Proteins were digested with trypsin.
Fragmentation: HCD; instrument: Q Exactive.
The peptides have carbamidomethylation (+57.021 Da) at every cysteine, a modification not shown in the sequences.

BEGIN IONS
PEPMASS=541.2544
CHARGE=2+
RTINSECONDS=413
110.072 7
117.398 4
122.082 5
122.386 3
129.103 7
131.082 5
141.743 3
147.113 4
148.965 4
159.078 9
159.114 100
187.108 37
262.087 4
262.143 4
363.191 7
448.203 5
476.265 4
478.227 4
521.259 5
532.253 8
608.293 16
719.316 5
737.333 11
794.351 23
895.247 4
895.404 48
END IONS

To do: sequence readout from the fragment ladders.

The precursor at m/z 541.2544 with charge 2+ has a neutral mass of 1080.494 Da.

With water plus a proton (19.018) as the starting point, the y ladder from the C-terminus reads:
y1 147.113: +128.095 = K
y2 262.143: +115.030 = D
y3 363.191: +101.048 = T
y5 521.259: +158.068 = a gap that fits A + S, or G + T (order open)
y6 608.293: +87.034 = S
y7 737.333: +129.040 = E
y8 794.351: +57.018 = G
y9 895.404: +101.053 = T
From the last y ion up to MH+: 186.10 = a gap that fits W, or S + V (order open)

b ladder, starting at 1.007 for a proton, read from the N-terminus:
b2 187.108: +186.101 = a gap that fits S + V (order open)
b(n) 719.316: +532.208 = a stretch of undetermined residues
The gap from the last b ion to the whole peptide (MH+, less water) is 344.17, which corresponds to a stretch of undetermined residues

From these steps alone: [gap 186.101]TGES[gap 158.068]TDK.

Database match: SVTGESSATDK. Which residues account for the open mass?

- SV: calculated 186.100, observed 186.101
- SA: calculated 158.069, observed 158.068
The peptide's calculated mass is 1080.493 Da.

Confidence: 99%
What each peak is: 129.103 is y(1)-H2O, 131.082 is TG-CO internal, 147.113 is y(1), 159.078 is TG internal, 159.114 is a(2), 187.108 is b(2), 262.143 is y(2), 363.191 is y(3), 448.203 is y(9)²⁺, 521.259 is y(5), 532.253 is prec-H2O²⁺, 608.293 is y(6), 719.316 is b(8), 737.333 is y(7), 794.351 is y(8), 895.404 is y(9)